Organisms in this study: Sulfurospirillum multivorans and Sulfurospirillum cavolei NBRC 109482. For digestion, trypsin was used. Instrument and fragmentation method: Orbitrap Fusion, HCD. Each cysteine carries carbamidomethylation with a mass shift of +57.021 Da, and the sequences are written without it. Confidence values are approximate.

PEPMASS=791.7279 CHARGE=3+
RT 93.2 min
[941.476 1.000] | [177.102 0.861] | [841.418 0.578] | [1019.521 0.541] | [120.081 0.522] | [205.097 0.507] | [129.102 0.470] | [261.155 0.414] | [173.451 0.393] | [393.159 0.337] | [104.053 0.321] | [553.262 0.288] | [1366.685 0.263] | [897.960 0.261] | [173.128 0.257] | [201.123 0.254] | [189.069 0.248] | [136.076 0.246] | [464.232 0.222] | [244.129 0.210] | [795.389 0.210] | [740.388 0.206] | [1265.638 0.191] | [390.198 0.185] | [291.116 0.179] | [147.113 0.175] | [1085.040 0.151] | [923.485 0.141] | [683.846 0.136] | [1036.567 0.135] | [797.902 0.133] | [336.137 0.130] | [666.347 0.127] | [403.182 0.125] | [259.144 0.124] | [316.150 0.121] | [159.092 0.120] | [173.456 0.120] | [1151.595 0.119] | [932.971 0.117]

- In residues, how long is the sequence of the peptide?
  21 residues.

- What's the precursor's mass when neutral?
  The neutral mass is 2372.162 Da, from (m/z − 1.00728) × 3.

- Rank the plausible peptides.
  GFMGVSISDLTNDLKELYENK
Confidence in the match: 99%

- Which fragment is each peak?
  104.053 -> Imm-M, 120.081 -> Imm-F, 129.102 -> y1-H2O, 136.076 -> Imm-Y, 147.113 -> y1, 173.128 -> internal SI-CO, 177.102 -> a2, 189.069 -> internal MG, 201.123 -> internal SI, 205.097 -> b2, 244.129 -> y2-NH3, 261.155 -> y2, 316.150 -> internal ISD, 336.137 -> b3, 390.198 -> y3, 393.159 -> b4, 403.182 -> internal SISD, 553.262 -> y4, 666.347 -> y5, 683.846 -> y11++, 740.388 -> y12++, 795.389 -> y6, 797.902 -> y13++, 841.418 -> y14++, 897.960 -> y15++, 923.485 -> y7, 932.971 -> y16-NH3++, 941.476 -> y16++, 1019.521 -> y18++, 1036.567 -> y8, 1085.040 -> y19++, 1151.595 -> y9, 1265.638 -> y10, 1366.685 -> y11

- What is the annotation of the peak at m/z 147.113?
  The annotation at m/z 147.113 is y1, which stands for the last residue (K), charge 1+.

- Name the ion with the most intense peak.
  It is y16++ at m/z 941.476: the last 16 residues (SISDLTNDLKELYENK), charge 2+.